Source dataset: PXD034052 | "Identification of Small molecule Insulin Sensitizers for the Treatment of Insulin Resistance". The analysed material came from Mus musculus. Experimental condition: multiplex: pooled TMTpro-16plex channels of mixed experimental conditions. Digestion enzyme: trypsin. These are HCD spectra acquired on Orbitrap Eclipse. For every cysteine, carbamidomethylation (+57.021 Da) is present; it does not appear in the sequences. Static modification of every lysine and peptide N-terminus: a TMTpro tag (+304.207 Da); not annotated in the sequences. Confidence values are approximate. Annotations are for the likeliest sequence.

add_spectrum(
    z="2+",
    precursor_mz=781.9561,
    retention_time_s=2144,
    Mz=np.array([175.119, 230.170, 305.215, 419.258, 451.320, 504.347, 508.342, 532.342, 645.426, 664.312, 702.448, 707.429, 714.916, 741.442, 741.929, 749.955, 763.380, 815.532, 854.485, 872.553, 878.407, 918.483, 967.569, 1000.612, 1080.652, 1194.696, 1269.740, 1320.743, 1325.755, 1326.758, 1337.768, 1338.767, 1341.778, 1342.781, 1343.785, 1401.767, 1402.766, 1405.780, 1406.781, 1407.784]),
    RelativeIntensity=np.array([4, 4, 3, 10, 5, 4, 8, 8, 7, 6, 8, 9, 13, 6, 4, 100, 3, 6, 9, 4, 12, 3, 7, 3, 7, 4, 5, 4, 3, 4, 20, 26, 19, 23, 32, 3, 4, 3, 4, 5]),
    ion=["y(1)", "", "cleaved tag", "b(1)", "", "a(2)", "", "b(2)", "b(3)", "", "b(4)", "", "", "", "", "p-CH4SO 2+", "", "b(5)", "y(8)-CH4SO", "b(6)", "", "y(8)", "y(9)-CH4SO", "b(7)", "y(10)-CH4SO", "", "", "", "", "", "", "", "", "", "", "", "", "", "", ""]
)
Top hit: NLLGLGQQM(ox)LR
Probability correct: 90%
Chemical formula: C61[13C]7H120N18[15N]2O19S; Matched intensity: 44%; Bonds covered: 8 of 10; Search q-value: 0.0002; From protein: High affinity cationic amino acid transporter 1 (Slc7a1, Q09143); Protein's organism: Mus musculus; Order not shown by the fragments: Q8-L10